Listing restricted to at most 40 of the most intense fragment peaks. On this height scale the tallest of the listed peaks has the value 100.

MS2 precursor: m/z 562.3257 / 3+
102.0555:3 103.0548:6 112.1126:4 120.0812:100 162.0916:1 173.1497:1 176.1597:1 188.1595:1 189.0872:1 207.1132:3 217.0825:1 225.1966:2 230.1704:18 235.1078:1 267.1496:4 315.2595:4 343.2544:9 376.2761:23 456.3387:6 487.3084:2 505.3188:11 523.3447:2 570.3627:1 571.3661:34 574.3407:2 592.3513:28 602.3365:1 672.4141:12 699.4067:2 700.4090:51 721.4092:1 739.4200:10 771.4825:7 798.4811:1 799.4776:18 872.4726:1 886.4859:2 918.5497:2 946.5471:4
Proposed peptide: (tmt)-LLDEVFFSEK(tmt)
Certainty: 0.99
Modified residues: a TMT 6/10/11-plex tag on the N-terminus and a TMT 6/10/11-plex tag on K10
Monoisotopic mass: 1683.9489 Da
Precursor error: +3.8 ppm
Cleavages seen: 9 of 9
Protein match: Proteasome subunit alpha type-4 (Psma4, Q9R1P0)
Order not fixed by the main ion series: none
Ion assignments:
- imm(E), 102.0555
- imm(F), 120.0812
- int. SE-CO, 189.0872
- int. FS-CO, 207.1132
- int. SE, 217.0825
- cleaved tag, 230.1704
- int. FS, 235.1078
- a(1), 315.2595
- b(1), 343.2544
- y(1), 376.2761
- b(2), 456.3387
- y(2)-H2O, 487.3084
- y(2), 505.3188
- b(3), 571.3661
- y(3)-H2O, 574.3407
- y(3), 592.3513
- a(4), 672.4141
- b(4), 700.4090
- y(4)-H2O, 721.4092
- y(4), 739.4200
- a(5), 771.4825
- b(5), 799.4776
- y(5), 886.4859
- a(6), 918.5497
- b(6), 946.5471

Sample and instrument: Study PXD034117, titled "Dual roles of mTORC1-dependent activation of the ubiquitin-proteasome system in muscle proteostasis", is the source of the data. Species sampled: Mus musculus. Sample details: material: skeletal muscle. Proteolysis: trypsin. What were the spectra measured on? Q Exactive HF.